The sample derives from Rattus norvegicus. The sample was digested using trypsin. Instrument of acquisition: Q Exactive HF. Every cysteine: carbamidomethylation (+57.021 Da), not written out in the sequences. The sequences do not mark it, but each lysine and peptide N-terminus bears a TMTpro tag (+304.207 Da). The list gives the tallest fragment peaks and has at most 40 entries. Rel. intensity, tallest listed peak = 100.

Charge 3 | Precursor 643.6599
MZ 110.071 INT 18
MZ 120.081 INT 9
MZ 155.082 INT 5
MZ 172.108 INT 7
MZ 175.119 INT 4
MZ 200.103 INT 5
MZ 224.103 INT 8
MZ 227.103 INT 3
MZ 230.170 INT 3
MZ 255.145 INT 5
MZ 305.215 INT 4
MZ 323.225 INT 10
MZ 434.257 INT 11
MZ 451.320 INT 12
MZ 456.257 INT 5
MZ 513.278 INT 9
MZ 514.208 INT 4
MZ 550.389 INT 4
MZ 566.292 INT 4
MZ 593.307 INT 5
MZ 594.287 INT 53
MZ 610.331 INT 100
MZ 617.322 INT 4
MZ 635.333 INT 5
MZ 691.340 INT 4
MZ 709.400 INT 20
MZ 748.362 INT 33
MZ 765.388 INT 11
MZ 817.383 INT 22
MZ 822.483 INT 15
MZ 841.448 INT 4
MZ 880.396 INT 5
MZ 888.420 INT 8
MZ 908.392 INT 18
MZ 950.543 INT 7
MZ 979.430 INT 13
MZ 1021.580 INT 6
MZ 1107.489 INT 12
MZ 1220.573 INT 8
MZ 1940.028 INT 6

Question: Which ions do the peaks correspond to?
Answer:
175.119  y1
456.257  y4
513.278  y5
610.331  y6
709.400  y7
822.483  y8
950.543  y9
1021.580  y10
434.257  b1
594.287  b2
691.340  b3
748.362  b4
908.392  b5
979.430  b6
1107.489  b7
1220.573  b8
255.145  y2-NH3
593.307  y6-NH3
566.292  a2
880.396  a5
155.082  internal PG
172.108  internal AQ-CO
200.103  internal AQ
514.208  internal PGCAQ
305.215  whole tag

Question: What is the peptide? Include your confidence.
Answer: ECPGCAQLVPGPSPR
Confidence: near certain

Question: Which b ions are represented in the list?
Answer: b1, b2, b3, b4, b5, b6, b7 and b8.